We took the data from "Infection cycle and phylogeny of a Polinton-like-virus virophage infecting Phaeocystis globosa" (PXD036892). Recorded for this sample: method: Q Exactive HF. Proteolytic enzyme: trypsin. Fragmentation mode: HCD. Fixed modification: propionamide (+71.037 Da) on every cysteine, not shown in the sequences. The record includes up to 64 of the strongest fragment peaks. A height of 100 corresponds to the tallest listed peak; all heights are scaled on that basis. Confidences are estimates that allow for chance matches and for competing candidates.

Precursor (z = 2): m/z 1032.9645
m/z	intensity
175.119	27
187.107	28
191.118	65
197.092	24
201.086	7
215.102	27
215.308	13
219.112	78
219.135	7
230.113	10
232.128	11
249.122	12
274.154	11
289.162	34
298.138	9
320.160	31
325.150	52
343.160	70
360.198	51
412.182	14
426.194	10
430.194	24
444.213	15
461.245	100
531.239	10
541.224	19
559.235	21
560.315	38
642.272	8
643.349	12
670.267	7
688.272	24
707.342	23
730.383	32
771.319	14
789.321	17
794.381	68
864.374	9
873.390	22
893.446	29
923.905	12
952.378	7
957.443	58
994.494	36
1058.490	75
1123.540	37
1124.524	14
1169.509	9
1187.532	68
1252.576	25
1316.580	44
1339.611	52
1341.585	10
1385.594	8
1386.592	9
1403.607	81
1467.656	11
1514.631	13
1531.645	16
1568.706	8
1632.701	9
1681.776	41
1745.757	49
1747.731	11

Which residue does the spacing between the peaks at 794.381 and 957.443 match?
Observed 163.062, residue mass 163.063, matched to tyrosine (Y).

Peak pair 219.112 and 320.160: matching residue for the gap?
The difference is 101.048, which corresponds to threonine (T), residue mass 101.048.

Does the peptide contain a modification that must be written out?
Yes, the following: oxidation on P4 and oxidation on M13.

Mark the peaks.
ion	m/z
y_1	175.119
internal TP[Oxidation]-CO	187.107
a_2	191.118
internal TP[Oxidation]-H2O	197.092
internal TP[Oxidation]	215.102
b_2	219.112
internal TQ	230.113
internal FT	249.122
y_2	289.162
b_3	320.160
internal P[Oxidation]TQ-H2O	325.150
internal P[Oxidation]TQ	343.160
y_3	360.198
internal P[Oxidation]TQS	430.194
y_4	461.245
internal P[Oxidation]TQSE	559.235
y_5	560.315
y_6-CH4SO	643.349
internal P[Oxidation]TQSEE	688.272
y_6	707.342
y_7-CH4SO	730.383
y_7	794.381
y_15-H2O++	864.374
y_15++	873.390
y_8-CH4SO	893.446
y_16++	923.905
y_8	957.443
y_9-CH4SO	994.494
y_9	1058.490
y_10-CH4SO	1123.540
y_10	1187.532
y_11-CH4SO	1252.576
y_11	1316.580
y_12-CH4SO	1339.611
y_12-H2O	1385.594
y_12-NH3	1386.592
y_12	1403.607
y_13-NH3	1514.631
y_14-CH4SO	1568.706
y_14	1632.701
y_15	1745.757

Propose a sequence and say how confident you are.
AFTP[Oxidation]TQSEETYSM[Oxidation]VTANR - 0.90

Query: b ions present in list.
b2 and b3.

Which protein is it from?
Photosystem II D2 protein (psbD, G9FIC0, Phaeocystis antarctica), residues 233 to 250; number of other genes with the same peptide: 1.

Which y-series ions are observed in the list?
y1, y2, y3, y4, y5, y6, y7, y8, y9, y10, y11, y12, y14, y15 and y16.

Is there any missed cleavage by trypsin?
Zero missed sites.